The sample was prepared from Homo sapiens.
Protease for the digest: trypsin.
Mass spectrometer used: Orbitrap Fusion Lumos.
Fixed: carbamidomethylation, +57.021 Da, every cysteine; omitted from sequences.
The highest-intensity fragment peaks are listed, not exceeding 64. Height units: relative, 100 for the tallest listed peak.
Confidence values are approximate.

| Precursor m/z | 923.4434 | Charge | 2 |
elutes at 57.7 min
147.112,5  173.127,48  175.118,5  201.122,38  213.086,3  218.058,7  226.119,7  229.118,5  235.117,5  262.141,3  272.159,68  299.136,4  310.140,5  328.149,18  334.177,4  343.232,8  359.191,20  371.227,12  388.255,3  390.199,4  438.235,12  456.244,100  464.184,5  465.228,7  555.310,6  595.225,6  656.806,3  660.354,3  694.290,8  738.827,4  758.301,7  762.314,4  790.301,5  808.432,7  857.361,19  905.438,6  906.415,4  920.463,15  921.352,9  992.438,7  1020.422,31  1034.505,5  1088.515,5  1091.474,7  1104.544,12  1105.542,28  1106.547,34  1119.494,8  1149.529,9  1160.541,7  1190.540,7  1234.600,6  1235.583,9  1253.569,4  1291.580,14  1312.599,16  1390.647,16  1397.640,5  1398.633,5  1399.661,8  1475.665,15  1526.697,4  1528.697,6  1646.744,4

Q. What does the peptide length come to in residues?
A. Its length is 16 residues.

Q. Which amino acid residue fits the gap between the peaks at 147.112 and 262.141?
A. Gap: 115.029 | Match: aspartate (D) | Residue mass: 115.027

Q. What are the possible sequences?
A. SIAVYYDNPHMVPPDK (99%)

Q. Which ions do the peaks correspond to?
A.
y1: 147.112
a2: 173.127
b2: 201.122
int. PD: 213.086
int. PH: 235.117
y2: 262.141
b3: 272.159
int. PPD: 310.140
int. AVY: 334.177
a4: 343.232
y3: 359.191
b4: 371.227
y4-H2O: 438.235
y4: 456.244
int. DNPH: 464.184
int. PHMV: 465.228
y5: 555.310
y11++: 656.806
y8: 920.463
y9: 1034.505
y10: 1149.529
b10: 1160.541
b11: 1291.580
y11: 1312.599
b12: 1390.647
y12: 1475.665

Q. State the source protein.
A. Testis-expressed protein 264 (TEX264, Q9Y6I9), residues 76 to 91.

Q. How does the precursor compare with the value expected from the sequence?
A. Calculated m/z 923.4456 implies an error of -2.4 ppm.